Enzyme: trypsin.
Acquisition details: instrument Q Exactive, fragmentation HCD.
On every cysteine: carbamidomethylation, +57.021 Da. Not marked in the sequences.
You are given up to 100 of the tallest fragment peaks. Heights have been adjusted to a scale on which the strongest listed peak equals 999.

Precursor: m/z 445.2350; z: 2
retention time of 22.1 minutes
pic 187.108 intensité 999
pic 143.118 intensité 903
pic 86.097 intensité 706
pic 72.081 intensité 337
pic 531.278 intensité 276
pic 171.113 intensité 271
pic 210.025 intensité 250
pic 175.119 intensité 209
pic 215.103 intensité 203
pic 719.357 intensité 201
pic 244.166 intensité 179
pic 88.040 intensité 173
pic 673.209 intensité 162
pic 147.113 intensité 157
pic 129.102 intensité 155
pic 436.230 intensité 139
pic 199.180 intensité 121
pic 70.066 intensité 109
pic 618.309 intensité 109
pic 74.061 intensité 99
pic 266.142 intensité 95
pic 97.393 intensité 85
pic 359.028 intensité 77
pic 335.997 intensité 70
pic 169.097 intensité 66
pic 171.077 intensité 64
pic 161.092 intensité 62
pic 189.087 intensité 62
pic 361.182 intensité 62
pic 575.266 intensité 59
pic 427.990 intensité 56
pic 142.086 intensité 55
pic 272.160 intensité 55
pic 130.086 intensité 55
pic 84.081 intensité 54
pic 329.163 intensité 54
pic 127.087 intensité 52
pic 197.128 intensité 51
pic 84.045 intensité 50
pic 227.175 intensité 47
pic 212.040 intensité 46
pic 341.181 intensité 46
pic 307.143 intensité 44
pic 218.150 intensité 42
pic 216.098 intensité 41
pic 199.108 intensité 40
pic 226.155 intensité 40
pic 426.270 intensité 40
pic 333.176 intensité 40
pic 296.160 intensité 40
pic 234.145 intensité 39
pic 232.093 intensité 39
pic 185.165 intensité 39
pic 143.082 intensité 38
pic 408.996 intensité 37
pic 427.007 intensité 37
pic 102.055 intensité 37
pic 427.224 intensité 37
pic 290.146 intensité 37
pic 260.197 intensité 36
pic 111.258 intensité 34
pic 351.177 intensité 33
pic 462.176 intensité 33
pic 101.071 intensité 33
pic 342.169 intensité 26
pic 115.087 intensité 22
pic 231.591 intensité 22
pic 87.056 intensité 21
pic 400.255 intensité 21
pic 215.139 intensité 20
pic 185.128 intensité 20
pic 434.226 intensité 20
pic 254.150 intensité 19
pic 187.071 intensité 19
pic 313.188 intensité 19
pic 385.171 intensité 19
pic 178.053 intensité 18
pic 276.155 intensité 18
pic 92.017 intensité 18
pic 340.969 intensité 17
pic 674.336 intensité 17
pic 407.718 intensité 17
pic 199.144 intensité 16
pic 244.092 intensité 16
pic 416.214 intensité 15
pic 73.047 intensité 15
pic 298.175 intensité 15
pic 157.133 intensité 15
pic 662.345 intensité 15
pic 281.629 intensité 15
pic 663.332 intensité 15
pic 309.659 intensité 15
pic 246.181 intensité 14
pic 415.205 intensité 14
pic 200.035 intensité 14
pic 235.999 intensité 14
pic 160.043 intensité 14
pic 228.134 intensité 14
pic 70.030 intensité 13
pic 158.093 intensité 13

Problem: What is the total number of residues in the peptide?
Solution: Residue count: 9.

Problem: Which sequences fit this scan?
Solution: GLTSPTGEK
Match probability: 99%
Could also be: -

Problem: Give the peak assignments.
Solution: 70.066 [P immonium] | 74.061 [T immonium] | 84.045 [E-H2O immonium] | 84.081 [K-NH3 immonium] | 86.097 [L/I immonium] | 102.055 [E immonium] | 129.102 [y1-H2O] | 130.086 [y1-NH3] | 143.118 [a2] | 147.113 [y1] | 161.092 [int TS-CO] | 171.077 [int TS-H2O] | 171.113 [b2] | 187.071 [int GE] | 189.087 [int TS] | 197.128 [int LT-H2O] | 199.108 [int PT] | 215.139 [int LT] | 244.166 [a3] | 254.150 [b3-H2O] | 266.142 [y5^2] | 272.160 [b3] | 276.155 [y2] | 309.659 [y6^2] | 333.176 [y3] | 341.181 [b4-H2O] | 351.177 [y7-H2O^2] | 385.171 [int PTGE] | 407.718 [y8-H2O^2] | 416.214 [y4-H2O] | 434.226 [y4] | 436.230 [precursor-H2O^2] | 531.278 [y5] | 618.309 [y6] | 719.357 [y7]

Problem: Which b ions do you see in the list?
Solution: b2 and b3.

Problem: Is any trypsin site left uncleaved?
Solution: There are none.

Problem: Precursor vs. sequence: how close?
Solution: The calculated value is m/z 445.2349, and the resulting error is +0.2 ppm.

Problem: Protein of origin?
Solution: phosphoenolpyruvate carboxykinase (GTP) (PLOB_00004381, A0ABN8QBF0), residues 265 to 273.